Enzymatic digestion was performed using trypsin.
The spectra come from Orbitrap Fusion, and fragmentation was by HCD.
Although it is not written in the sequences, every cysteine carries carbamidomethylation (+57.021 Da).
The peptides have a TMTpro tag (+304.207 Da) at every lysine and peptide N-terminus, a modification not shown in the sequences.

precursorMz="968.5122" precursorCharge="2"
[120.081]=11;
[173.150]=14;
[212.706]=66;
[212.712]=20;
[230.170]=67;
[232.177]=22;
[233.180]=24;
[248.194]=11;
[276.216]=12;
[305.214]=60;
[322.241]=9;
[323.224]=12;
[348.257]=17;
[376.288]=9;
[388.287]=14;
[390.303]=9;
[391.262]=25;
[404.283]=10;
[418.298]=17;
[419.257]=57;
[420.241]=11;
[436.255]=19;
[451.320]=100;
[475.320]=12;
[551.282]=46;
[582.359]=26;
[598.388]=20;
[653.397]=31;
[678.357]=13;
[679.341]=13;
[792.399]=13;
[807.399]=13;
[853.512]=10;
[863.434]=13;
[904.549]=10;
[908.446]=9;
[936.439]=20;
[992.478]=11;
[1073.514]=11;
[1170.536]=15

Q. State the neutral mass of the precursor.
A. 1935.010 Da, obtained as 2 × (m/z − 1.00728).

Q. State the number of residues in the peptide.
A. 11 residues long.

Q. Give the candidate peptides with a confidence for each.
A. MDQQEFSIAMK
Assignment confidence: 0.99

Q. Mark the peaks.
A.
y1	451.320
y2	582.359
y3	653.397
y5	853.512
b1	436.255
b2	551.282
b3	679.341
b4	807.399
b5	936.439
b7	1170.536
a5	908.446
immonium F	120.081
cleaved tag	305.214

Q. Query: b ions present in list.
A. b1, b2, b3, b4, b5 and b7.

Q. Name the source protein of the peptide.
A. Intersectin 2 (Itsn2, A0A8I6A8K6), residues 74 to 84; number of other genes with the same peptide: 1.

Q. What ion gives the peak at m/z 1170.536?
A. Peak at m/z 1170.536, assigned b7: the first 7 residues (MDQQEFS), charge 1+.

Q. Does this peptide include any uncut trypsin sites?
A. It has none.